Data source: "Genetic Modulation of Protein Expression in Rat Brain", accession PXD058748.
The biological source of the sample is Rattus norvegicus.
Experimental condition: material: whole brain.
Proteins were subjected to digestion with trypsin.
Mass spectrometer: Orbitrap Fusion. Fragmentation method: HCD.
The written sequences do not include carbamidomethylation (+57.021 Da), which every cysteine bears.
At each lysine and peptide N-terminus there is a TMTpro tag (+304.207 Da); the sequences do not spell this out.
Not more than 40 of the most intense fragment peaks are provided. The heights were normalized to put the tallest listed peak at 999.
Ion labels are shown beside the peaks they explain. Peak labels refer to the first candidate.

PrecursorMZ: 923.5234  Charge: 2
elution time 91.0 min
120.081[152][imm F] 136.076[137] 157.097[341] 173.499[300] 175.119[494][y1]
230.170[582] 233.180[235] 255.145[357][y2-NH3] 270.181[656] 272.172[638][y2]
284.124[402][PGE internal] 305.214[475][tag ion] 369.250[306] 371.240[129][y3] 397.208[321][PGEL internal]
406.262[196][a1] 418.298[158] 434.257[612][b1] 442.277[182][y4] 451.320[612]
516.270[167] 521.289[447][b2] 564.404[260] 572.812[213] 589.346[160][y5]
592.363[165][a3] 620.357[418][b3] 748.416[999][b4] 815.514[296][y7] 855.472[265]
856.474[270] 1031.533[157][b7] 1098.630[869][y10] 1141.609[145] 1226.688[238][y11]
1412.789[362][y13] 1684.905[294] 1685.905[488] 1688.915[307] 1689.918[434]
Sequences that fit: {"ESVQPGELLFAVPR": "99%"}
Modified residues: only the fixed ones
Formula: C78[13C]7H137N19[15N]2O24
Mass error: +0.1 ppm
Explained intensity: 57%
Bond coverage: 10 of 13
Neutral mass: 1845.032 Da
Order not shown by the fragments: P5-E7